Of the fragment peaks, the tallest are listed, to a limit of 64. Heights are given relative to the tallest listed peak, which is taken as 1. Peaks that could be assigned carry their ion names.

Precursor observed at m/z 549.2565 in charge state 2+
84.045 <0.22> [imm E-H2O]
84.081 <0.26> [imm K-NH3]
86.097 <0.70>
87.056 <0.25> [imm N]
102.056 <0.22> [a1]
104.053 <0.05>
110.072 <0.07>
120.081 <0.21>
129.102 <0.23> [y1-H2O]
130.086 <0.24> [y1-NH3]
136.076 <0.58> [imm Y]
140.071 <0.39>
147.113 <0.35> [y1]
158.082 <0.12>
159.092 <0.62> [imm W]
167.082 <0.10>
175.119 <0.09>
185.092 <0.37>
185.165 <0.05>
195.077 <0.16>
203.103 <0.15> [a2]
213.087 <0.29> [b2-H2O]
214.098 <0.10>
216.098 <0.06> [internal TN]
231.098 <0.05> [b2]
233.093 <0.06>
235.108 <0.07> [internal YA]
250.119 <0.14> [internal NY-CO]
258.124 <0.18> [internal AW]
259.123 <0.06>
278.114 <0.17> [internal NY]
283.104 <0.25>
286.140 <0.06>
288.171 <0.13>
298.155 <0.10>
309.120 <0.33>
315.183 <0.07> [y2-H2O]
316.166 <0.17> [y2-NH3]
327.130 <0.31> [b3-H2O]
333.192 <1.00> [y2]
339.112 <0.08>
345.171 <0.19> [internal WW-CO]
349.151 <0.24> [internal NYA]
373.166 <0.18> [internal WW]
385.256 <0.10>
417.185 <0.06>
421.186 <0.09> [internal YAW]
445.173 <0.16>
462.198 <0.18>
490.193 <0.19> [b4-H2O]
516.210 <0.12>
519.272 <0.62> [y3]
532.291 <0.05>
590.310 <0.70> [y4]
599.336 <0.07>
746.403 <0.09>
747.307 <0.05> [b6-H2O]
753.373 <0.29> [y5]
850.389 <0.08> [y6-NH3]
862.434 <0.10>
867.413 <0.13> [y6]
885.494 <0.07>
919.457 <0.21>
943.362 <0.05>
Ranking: {"ETNYAWWK": 0.99}
Modifications: none
Explained intensity: 64%
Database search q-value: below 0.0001
Protein: 4-alpha-glucanotransferase (FUT82_07830, A0A0B7GU09)
Residues: 275-282
Neutral mass: 1096.498 Da
Order not shown by the fragments: E1-T2

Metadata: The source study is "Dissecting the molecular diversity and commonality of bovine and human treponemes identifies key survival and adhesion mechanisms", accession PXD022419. Conditions of this sample: organism: Treponema phagedenis; material: cell pellet. Peptides were generated by digestion with trypsin. Instrument = Q Exactive.